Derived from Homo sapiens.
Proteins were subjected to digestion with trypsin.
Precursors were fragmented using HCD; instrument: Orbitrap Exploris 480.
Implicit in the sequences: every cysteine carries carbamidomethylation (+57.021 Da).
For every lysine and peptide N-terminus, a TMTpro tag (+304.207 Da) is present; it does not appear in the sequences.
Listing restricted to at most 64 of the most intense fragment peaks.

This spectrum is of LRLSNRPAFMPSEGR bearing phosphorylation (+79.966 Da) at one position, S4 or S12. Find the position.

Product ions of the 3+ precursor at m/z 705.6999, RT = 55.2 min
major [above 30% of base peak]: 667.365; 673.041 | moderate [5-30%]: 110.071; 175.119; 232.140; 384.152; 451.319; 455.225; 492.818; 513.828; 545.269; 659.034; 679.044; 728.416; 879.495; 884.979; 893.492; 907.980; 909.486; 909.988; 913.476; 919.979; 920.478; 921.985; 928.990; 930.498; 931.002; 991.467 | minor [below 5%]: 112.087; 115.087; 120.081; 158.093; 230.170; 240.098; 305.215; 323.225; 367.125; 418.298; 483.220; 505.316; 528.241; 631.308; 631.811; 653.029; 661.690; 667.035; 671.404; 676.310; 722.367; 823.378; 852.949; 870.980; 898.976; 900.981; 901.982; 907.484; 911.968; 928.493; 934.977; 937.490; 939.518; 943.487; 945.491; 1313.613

Supporting ion data: y5+ at 545.269, y7+ at 823.378 and y9+ at 991.467. Fit: S4, not S12. S4 bears the modification, and the peptide is LRLS[Phospho]NRPAFMPSEGR.

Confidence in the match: secure
Ion assignments:
R-NH3 immonium: 112.087
F immonium: 120.081
y1-NH3+: 158.093
y1+: 175.119
y2+: 232.140
whole tag: 305.215
b1+: 418.298
b6-H3PO4++: 513.828
y5-NH3+: 528.241
y5+: 545.269
y11++: 631.308
y11++ isotope: 631.811
b9-H3PO4++: 671.404
parent-H3PO4+++: 673.041
y6+: 676.310
y13-H3PO4++: 722.367
y7+: 823.378
b13-H3PO4++: 893.492
y9+: 991.467